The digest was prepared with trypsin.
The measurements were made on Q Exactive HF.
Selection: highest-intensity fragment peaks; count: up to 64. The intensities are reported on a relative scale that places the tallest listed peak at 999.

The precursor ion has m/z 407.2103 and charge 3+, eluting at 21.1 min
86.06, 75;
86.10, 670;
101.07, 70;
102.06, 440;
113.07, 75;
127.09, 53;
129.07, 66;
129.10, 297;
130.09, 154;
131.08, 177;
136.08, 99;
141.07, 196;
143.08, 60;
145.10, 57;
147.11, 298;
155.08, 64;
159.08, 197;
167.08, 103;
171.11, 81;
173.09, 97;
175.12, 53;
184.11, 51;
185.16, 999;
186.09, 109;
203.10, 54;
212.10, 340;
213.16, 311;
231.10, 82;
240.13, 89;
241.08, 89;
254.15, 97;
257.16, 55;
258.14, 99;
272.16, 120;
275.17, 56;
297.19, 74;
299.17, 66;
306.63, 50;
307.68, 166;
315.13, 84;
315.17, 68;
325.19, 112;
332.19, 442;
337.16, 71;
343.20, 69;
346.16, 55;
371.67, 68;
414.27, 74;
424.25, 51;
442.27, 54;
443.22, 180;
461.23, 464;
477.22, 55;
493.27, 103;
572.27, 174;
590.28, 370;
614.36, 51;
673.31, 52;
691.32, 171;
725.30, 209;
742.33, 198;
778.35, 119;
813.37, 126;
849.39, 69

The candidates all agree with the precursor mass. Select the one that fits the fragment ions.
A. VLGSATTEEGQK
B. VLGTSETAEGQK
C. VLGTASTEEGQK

C, sequence VLGTASTEEGQK. Number of matched b and y ions: 8 for A, 6 for B and 11 for C.

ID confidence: 99%
Peak labels: immonium L/I 86.10, immonium Q 101.07, immonium E 102.06, y1-H2O 129.10, y1-NH3 130.09, internal GT-CO 131.08, internal GT-H2O 141.07, internal TA-CO 145.10, y1 147.11, internal TA-H2O 155.08, internal GT 159.08, internal LG 171.11, internal TA 173.09, a2 185.16, internal GQ 186.09, internal TE-CO 203.10, b2 213.16, internal TE 231.10, internal LGT-H2O 254.15, y2-H2O 257.16, y2-NH3 258.14, internal LGT 272.16, y2 275.17, internal EGQ 315.13, y3-NH3 315.17, y3 332.19, y6-H2O²⁺ 337.16, internal LGTA 343.20, y6²⁺ 346.16, a5 414.27, b5-H2O 424.25, b5 442.27, y4-H2O 443.22, y4 461.23, y5-H2O 572.27, y5 590.28, y6-H2O 673.31, y6 691.32, y7 778.35, y8 849.39